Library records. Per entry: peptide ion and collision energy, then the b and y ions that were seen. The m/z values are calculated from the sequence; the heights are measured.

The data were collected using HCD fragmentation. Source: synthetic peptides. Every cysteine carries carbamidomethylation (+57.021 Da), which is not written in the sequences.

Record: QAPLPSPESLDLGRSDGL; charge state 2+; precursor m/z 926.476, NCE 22
826.93[1.000] y16^2
721.86[0.698] y14^2
1442.71[0.274] y14
410.24[0.171] b4
1258.63[0.166] y12
832.42[0.138] y8
832.42[0.138] b16^2
717.39[0.078] y7
604.30[0.076] y6
200.10[0.058] b2
862.45[0.050] y17^2
1032.53[0.046] y10
594.32[0.037] b6
629.82[0.032] y12^2
297.16[0.027] b3
1135.56[0.023] b11
1345.66[0.023] y13
1652.85[0.020] y16
391.18[0.015] y4
945.50[0.014] y9
1020.54[0.014] b10
547.28[0.014] y5
860.93[0.012] b17^2
1555.80[0.007] y15
820.42[0.006] b8
1248.65[0.006] b12
731.39[0.005] b14^2
778.40[0.004] y15^2
507.29[0.004] b5

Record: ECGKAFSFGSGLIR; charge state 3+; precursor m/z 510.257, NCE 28
602.36[1.000] y6
458.31[0.341] y4
545.34[0.309] y5
620.35[0.214] y12^2
749.43[0.165] y7
288.20[0.090] y2
836.46[0.077] y8
273.17[0.065] y5^2
175.12[0.065] y1
700.36[0.063] y13^2
401.29[0.063] y3
375.22[0.047] y7^2
290.08[0.033] b2
301.68[0.023] y6^2
780.33[0.023] b7
693.30[0.021] b6
1054.57[0.019] y10
983.53[0.014] y9
201.15[0.010] y3^2
591.84[0.008] y11^2
927.40[0.008] b8
546.23[0.007] b5
229.66[0.007] y4^2
475.20[0.006] b4
390.67[0.006] b7^2
347.15[0.005] b6^2

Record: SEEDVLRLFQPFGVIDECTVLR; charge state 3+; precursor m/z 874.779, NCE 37
892.42[1.000] y7
1005.50[0.914] y8
777.39[0.849] y6
1217.62[0.762] b10
1161.59[0.607] y10
217.08[0.586] b2
175.12[0.506] y1
1405.71[0.443] y12
829.41[0.358] b7
1089.56[0.327] b9
648.35[0.322] y5
942.49[0.318] b8
1308.66[0.190] y11
461.15[0.179] b4
1104.57[0.167] y9
288.20[0.124] y2
415.21[0.124] b7^2
560.22[0.116] b5
488.32[0.112] y4
346.12[0.103] b3
387.27[0.084] y3
1518.76[0.072] b13
975.52[0.053] y16^2

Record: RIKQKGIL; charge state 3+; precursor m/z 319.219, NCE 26
132.10[1.000] y1
412.78[0.825] b7^2
356.23[0.443] b6^2
270.19[0.224] b2
327.72[0.216] b5^2
711.46[0.214] b6
654.44[0.186] b5
398.29[0.162] b3
558.36[0.112] y5
526.35[0.074] b4
430.30[0.049] y4

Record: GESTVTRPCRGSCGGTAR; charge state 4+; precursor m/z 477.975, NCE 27
574.94[1.000] y16^3
575.27[0.738] b6
545.93[0.177] y15^3
512.25[0.132] y14^3
187.07[0.105] b2
479.23[0.094] y13^3
445.54[0.018] y12^3
589.76[0.013] y11^2
274.10[0.013] b3
667.81[0.012] y12^2
175.12[0.007] y1
555.25[0.007] b16^3
461.22[0.006] y9^2

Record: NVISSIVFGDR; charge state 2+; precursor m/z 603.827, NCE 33
214.12[1.000] b2
880.45[0.751] y8
993.54[0.725] y9
175.12[0.449] y1
593.30[0.300] y5
793.42[0.279] y7
327.20[0.253] b3
494.24[0.196] y4
706.39[0.166] y6
347.17[0.114] y3
501.27[0.050] b5
297.16[0.040] y5^2
397.21[0.030] y7^2

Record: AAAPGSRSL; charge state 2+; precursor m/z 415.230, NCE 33
308.67[1.000] y6^2
616.34[0.799] y6
519.29[0.553] y5
143.08[0.456] b2
687.38[0.114] y7
214.12[0.070] b3
462.27[0.068] y4
344.19[0.025] y7^2
758.42[0.018] y8
375.24[0.009] y3
219.13[0.006] y2
132.10[0.004] y1
311.17[0.001] b4
260.15[0.001] y5^2

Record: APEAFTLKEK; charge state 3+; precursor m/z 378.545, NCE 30
369.18[1.000] b4
618.38[0.608] y5
404.25[0.592] y3
147.11[0.569] y1
169.10[0.497] b2
298.14[0.471] b3
517.33[0.466] y4
276.16[0.374] y2
765.45[0.283] y6
836.49[0.260] y7
418.75[0.110] y7^2
516.25[0.103] b5

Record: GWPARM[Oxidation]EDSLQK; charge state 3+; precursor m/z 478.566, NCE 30
595.80[1.000] y10^2
244.11[0.323] b2
147.11[0.129] y1
547.27[0.092] y9^2
475.29[0.082] y4
275.17[0.039] y2
511.75[0.022] y8^2